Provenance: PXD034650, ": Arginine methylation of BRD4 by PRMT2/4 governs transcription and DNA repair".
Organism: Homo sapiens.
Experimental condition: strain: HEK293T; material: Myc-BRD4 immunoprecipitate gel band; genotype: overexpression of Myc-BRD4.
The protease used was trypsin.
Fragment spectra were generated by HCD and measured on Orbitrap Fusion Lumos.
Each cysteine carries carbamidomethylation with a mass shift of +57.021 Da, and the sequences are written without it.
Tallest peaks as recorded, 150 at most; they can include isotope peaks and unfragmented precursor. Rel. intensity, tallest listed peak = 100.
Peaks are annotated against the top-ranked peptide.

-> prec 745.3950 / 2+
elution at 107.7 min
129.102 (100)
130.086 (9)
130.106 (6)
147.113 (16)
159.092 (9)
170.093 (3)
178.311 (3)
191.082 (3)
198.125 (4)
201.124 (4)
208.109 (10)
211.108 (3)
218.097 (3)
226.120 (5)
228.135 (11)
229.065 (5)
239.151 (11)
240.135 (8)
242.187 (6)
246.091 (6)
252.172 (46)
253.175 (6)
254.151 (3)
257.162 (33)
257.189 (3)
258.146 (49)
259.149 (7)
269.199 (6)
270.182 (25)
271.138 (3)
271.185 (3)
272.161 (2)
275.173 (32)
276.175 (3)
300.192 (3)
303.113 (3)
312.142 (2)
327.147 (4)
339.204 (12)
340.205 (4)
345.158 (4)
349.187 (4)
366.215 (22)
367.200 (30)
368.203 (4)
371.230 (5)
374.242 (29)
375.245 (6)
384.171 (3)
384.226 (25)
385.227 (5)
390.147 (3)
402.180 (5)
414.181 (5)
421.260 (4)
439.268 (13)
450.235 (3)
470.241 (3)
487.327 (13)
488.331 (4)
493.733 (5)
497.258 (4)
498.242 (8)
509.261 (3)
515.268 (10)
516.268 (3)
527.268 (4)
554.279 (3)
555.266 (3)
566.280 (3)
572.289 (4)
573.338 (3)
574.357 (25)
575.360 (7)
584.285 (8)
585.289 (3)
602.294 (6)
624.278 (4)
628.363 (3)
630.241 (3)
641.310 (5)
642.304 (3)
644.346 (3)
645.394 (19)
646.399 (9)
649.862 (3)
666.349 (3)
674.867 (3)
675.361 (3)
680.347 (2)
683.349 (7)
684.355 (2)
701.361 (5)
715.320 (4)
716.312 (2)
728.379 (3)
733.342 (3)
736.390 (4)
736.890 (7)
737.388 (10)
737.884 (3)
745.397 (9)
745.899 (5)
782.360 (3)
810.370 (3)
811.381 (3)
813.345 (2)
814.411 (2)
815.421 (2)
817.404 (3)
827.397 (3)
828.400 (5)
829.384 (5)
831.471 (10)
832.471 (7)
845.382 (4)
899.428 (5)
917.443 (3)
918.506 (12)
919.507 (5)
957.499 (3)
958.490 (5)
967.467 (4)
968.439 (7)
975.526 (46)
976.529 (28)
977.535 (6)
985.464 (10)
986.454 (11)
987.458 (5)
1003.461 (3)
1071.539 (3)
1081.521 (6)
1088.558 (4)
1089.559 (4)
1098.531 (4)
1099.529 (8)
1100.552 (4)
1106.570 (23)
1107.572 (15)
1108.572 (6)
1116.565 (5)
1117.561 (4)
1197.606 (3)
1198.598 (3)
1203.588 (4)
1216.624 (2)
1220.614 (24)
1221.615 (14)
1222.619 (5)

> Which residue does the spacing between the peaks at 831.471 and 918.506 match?
The spacing comes out at 87.035. That corresponds to serine (S), residue mass 87.032.

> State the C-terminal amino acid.
K (lysine).

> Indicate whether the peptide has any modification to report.
Modified: yes (formylation on the N-terminus).

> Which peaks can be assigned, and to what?
y1 +K (147.113), y2 +Q (275.173), y3 +V (374.242), y4 +L (487.327), y5 +S (574.357), y6 +A (645.394), y7 +W (831.471), y8 +S (918.506), y9 +G (975.526), y10 +M (1106.570), y11 +N (1220.614), y12++ +K (674.867), b2 +(fo)-IK (270.182), b3 +N (384.226), b4 +M (515.268), b5 +G (572.289), b9 (1003.461), b10 +L (1116.565), y1-H2O (129.102), y1-NH3 (130.086), y2-H2O (257.162), y2-NH3 (258.146), y6-NH3 (628.363), y10-H2O (1088.558), y11-NH3 (1203.588), y11-NH3++ (602.294), y12-NH3++ (666.349), b2-H2O (252.172), b3-H2O (366.215), b3-NH3 (367.200), b4-H2O (497.258), b4-NH3 (498.242), b5-H2O (554.279), b5-NH3 (555.266), b6-H2O (641.310), b7-H2O (827.397), b9-H2O (985.464), b9-NH3 (986.454), b10-NH3 (1099.529), b11-H2O (1197.606), a2 (242.187), p-H2O++ (736.390), p-NH3++ (736.890), p++ (745.397), int(SL) (201.124), int(NM-CO) (218.097), int(VQ) (228.135), int(NM) (246.091), int(ASL-H2O) (254.151), int(ASL) (272.161), int(SLV) (300.192), int(NMG) (303.113), int(SWA-H2O) (327.147), int(SWA) (345.158), int(ASLV) (371.230), int(NMGS) (390.147), int(GSWA) (402.180), imm W (159.092), y1-H2O 13C (130.106), b2-H2O 13C (253.175), y2-NH3 13C (259.149), b2 13C (271.185), y2 13C (276.175), b3-NH3 13C (368.203), y3 13C (375.245), b3 13C (385.227), y4 13C (488.331), b4 13C (516.268), y5 13C (575.360), y6 13C (646.399), p-NH3++ 13C (737.388), p-NH3++ 13C2 (737.884), p++ 13C (745.899), y7 13C (832.471), y8 13C (919.507), y9 13C (976.529), y9 13C2 (977.535), b9-NH3 13C (987.458), y10-H2O 13C (1089.559), y10 13C (1107.572), y10 13C2 (1108.572), b10 13C (1117.561), y11 13C (1221.615), y11 13C2 (1222.619)

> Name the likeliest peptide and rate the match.
(fo)-IKNMGSWASLVQK, probability 0.90